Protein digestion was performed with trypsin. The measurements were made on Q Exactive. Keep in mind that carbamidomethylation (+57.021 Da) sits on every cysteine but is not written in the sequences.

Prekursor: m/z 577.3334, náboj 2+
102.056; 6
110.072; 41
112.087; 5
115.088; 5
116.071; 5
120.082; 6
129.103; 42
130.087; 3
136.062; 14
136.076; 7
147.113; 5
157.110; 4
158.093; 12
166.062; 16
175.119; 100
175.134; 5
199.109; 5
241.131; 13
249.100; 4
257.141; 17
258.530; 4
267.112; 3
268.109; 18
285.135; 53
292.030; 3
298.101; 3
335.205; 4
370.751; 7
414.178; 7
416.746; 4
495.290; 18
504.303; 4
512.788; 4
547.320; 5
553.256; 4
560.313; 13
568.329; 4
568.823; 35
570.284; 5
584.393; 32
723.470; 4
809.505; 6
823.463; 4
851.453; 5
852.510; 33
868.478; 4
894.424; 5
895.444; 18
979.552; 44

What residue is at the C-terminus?
R, arginine.

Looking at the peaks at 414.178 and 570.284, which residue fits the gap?
The peaks are 156.106 apart, matching arginine (R) with residue mass 156.101.

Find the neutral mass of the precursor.
The value is 1152.652 Da, the product of (m/z − 1.00728) and 2.

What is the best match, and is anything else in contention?
FHERPALKR
Confidence: 98%

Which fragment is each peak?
[(102.06, "imm. E"), (110.07, "imm. H"), (112.09, "imm. R-NH3"), (120.08, "imm. F"), (157.11, "y1-H2O"), (158.09, "y1-NH3"), (175.12, "y1"), (249.10, "int. HE-H2O"), (257.14, "a2"), (267.11, "int. HE"), (285.14, "b2"), (370.75, "y6^2"), (414.18, "b3"), (495.29, "y8-NH3^2"), (553.26, "b4-NH3"), (568.33, "p-H2O^2"), (568.82, "p-NH3^2"), (570.28, "b4"), (584.39, "y5"), (723.47, "y6-NH3"), (823.46, "a7"), (851.45, "b7"), (852.51, "y7-NH3"), (979.55, "b8")]

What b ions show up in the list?
b2, b3, b4, b7 and b8.

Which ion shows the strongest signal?
m/z 175.119 is labelled y1, which refers to the last residue (R), charge 1+.